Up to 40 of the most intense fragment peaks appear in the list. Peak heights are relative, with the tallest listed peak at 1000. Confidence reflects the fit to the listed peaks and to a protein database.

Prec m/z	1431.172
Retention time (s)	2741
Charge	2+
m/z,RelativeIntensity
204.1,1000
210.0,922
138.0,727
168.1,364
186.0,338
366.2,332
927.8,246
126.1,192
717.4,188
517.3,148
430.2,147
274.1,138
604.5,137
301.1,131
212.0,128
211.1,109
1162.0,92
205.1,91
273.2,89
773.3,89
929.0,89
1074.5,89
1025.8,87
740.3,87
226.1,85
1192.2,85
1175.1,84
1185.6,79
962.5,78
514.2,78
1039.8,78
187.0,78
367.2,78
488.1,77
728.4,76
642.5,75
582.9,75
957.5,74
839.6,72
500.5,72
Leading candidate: NWETEITAQPDGGKTENCAVLSGAANGK
ID confidence: high, 90%
Other possibilities: n/a
Modified residues: none; Organism: Homo sapiens; Order taken from the database: N1-W2, T4-I6, T7-V20, L21-S22, G23-N26, G27-K28
Ion assignments:
204.1,y2
186.0,y2-H2O
717.4,y8
517.3,y6
430.2,b3
301.1,b2
273.2,a2
773.3,b6
514.2,b4-NH3

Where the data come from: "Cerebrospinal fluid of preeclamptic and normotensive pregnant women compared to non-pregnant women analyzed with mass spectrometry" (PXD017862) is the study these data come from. Species of origin: Homo sapiens. Recorded for this sample: material: cerebrospinal fluid; clinical group: non-pregnant. Proteins were cut into peptides with trypsin. The instrument in this experiment was Orbitrap Fusion Lumos; ions were fragmented by HCD. The fragment scans are low resolution (about ±0.5 m/z).